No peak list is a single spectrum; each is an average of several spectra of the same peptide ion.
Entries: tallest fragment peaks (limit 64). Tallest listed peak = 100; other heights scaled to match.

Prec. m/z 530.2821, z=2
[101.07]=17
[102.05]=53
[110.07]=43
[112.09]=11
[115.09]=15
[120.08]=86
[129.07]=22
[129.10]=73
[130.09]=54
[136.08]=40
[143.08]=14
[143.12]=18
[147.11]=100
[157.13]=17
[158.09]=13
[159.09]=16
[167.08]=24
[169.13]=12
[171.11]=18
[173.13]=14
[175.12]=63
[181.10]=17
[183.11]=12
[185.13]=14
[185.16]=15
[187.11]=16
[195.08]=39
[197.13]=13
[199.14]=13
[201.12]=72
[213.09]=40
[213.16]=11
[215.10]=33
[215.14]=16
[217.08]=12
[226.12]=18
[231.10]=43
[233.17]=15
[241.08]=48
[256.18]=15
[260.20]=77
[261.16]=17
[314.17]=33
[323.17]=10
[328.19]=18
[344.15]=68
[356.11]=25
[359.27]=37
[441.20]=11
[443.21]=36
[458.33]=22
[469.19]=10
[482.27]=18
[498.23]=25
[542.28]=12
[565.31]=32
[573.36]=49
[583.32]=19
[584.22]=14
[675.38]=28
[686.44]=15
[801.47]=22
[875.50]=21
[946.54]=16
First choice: EEDLDVVLK, confident
Modified residues: none
Monoisotopic mass: 1058.5496 Da
Matched intensity: 44%
Cleavages seen: 7 of 8
Species: Escherichia coli
Peak assignments: 147.11 y1 | 260.20 y2 | 359.27 y3 | 458.33 y4 | 573.36 y5 | 686.44 y6 | 801.47 y7 | 129.10 y1-H2O | 130.09 y1-NH3 | 241.08 b2-H2O | 356.11 b3-H2O | 469.19 b4-H2O | 584.22 b5-H2O | 102.05 a1 | 231.10 a2 | 314.17 DVV internal | 328.19 LDV internal | 344.15 DLD internal | 443.21 DLDV internal

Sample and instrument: The sample comes from Escherichia coli. MS2 fragmentation method: HCD.